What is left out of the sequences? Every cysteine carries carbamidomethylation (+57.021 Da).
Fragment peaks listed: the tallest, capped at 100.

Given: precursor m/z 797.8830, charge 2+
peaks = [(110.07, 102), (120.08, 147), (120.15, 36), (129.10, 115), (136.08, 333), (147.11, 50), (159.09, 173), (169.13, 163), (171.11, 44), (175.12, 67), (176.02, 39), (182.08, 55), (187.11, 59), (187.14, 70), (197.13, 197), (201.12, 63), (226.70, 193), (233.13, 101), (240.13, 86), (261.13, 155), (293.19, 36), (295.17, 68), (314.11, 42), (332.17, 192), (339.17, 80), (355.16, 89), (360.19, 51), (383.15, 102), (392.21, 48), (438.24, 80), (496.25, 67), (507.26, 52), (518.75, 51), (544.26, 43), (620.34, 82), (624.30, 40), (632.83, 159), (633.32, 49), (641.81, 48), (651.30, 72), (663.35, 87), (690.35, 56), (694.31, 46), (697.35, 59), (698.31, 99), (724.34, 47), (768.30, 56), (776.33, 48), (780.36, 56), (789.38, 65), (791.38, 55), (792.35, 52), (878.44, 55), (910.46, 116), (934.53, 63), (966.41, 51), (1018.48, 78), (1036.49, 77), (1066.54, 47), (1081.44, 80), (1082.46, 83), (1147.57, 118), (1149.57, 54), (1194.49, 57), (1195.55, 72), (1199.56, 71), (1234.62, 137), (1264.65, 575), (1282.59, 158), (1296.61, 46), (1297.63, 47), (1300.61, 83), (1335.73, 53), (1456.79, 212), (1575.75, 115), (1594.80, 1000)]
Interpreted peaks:
182.08 → y1
295.17 → y2
633.32 → b5
791.38 → b7
878.44 → b8
1036.49 → b10
518.75 → b10++
1199.56 → b11
1300.61 → b12
1018.48 → b10-H2O
1282.59 → b12-H2O
641.81 → b12-H2O++
789.38 → p-NH3++
120.08 → Imm-F
136.08 → Imm-Y
Putative peptide: KIEFDSASGTYTLY
Certainty: high, 85%
Alternative assignments: nothing close
Elemental formula: C73H107N15O25; Calculated mass: 1593.7563 Da; Precursor error: -3.0 ppm; Explained intensity: 18%; Bond coverage: 7 of 13; Organism: Homo sapiens; Observed mass: 1593.751 Da; Peptide ends: one end was not made by the enzyme; Residues whose order the peaks leave open: K1-D5, S6-A7, G9-T10

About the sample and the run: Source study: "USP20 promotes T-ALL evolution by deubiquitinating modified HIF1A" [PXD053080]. The sample analysed here came from Homo sapiens. Recorded for this sample: material: cell lysate immunoprecipitate; genotype: USP20-Flag overexpression; treatment: anti-Flag (USP20-Flag) pull-down. The digestion used trypsin. Instrument = Orbitrap Exploris 480. Processing: isotope clusters collapsed and converted to charge 1; other peaks left as measured.